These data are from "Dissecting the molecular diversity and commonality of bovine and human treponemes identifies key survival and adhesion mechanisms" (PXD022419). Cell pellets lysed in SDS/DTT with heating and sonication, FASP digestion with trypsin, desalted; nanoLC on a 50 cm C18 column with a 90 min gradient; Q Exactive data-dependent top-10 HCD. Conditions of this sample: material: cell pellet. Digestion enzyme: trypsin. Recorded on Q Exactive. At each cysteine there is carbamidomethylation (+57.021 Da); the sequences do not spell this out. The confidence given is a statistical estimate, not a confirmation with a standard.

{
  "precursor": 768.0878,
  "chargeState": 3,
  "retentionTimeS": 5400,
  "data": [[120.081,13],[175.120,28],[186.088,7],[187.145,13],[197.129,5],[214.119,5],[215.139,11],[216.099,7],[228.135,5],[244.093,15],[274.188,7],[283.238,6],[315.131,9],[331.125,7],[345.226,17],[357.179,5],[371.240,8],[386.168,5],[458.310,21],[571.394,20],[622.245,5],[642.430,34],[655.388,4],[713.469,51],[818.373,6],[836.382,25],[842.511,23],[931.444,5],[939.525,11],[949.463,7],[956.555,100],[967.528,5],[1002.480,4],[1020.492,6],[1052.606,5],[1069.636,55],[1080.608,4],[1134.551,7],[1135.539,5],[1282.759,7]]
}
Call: ITSGFSGADLANVINEAALLAVR - confident, 99%
Formula: C101H168N28O33
Monoisotopic mass: 2301.2329 Da
Precursor mass error: +3.8 ppm
Share of listed intensity explained: 91%
Cleavages seen: 15 of 22
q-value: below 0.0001
Source protein: ATP-dependent zinc metalloprotease FtsH (ftsH, A0AA87TEG4)
Position in protein: 409-431
Neutral mass: 2301.242 Da
Residues the ladder does not order: I1-T2, S3-D9
Fragment ions:
y9: 956.56
y10: 1069.64
y7: 713.47
y6: 642.43
y1: 175.12
b9: 836.38
y8: 842.51
y4: 458.31
y5: 571.39
y3: 345.23
NE internal: 244.09
a2: 187.15
F immonium: 120.08
b2: 215.14
y9-NH3: 939.53
NEA internal: 315.13
y2: 274.19
SGAD internal: 331.13
b10: 949.46
SGA internal: 216.10
b12: 1134.55
AN internal: 186.09
y12: 1282.76
b9-H2O: 818.37
NEAA internal: 386.17
y10-NH3: 1052.61
IN internal: 228.14
INE internal: 357.18
b2-H2O: 197.13
NV internal: 214.12